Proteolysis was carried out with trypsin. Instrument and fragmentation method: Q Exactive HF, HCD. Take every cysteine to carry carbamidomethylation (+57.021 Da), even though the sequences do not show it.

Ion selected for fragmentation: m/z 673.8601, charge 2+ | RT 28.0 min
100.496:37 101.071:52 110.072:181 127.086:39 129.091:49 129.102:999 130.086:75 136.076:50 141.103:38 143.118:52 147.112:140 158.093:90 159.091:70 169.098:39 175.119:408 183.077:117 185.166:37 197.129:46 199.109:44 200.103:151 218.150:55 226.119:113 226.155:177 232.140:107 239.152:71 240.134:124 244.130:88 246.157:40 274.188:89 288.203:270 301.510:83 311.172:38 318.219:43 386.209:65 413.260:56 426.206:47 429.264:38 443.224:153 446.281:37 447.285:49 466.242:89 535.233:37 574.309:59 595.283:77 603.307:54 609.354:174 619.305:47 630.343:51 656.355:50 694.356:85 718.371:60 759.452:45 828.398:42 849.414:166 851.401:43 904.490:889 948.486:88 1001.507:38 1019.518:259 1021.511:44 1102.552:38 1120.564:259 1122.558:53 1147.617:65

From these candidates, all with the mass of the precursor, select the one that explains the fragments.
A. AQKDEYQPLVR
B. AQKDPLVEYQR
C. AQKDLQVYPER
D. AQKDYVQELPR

B: AQKDPLVEYQR.

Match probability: 99%
Identified fragments: immonium Q (101.071); immonium Y (136.076); y1-NH3 (158.093); y1 (175.119); b2-NH3 (183.077); b2 (200.103); b3-NH3 (311.172); b4 (443.224); y3 (466.242); y9 2+ (574.309); y4 (595.283); y5 (694.356); y7 (904.490); y8-H2O (1001.507); y8 (1019.518); y9 (1147.617)